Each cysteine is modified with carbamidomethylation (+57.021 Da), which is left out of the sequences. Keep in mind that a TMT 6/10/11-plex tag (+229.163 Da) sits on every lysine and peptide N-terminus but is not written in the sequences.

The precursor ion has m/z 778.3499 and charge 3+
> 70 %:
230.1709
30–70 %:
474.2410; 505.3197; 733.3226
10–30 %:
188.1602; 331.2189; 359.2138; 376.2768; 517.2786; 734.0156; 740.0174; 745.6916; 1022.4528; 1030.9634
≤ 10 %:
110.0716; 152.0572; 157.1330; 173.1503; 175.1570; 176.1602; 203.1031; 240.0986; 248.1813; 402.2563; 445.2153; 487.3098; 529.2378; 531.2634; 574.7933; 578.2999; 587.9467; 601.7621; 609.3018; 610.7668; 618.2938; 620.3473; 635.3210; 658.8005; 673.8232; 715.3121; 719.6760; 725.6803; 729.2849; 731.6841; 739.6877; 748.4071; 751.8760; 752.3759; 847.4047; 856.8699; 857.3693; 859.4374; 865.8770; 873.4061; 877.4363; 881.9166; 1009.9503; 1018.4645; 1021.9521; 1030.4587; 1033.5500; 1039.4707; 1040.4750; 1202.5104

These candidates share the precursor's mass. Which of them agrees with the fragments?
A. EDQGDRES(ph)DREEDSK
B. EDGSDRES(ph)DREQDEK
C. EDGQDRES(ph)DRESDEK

B
Matched b and y ions per candidate: 3 for A, 14 for B and 7 for C.

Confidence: 99%
Peak assignments: cleaved tag at 230.1709 | a1 at 331.2189 | b1 at 359.2138 | y1 at 376.2768 | b6++ at 445.2153 | b2 at 474.2410 | y2-H2O at 487.3098 | y2 at 505.3197 | y6++ at 517.2786 | internal DREQ at 529.2378 | b3 at 531.2634 | y7++ at 574.7933 | b9-H3PO4++ at 601.7621 | y8-H3PO4++ at 609.3018 | b4 at 618.2938 | y3 at 620.3473 | y9-H3PO4++ at 673.8232 | b5-H2O at 715.3121 | b5 at 733.3226 | p-H3PO4+++ at 745.6916 | y4 at 748.4071 | y10-H3PO4++ at 751.8760 | y10-H3PO4++ iso1 at 752.3759 | y5-H2O at 859.4374 | b13-H3PO4++ at 865.8770 | b7 at 1018.4645 | y6 at 1033.5500 | b9-H3PO4 at 1202.5104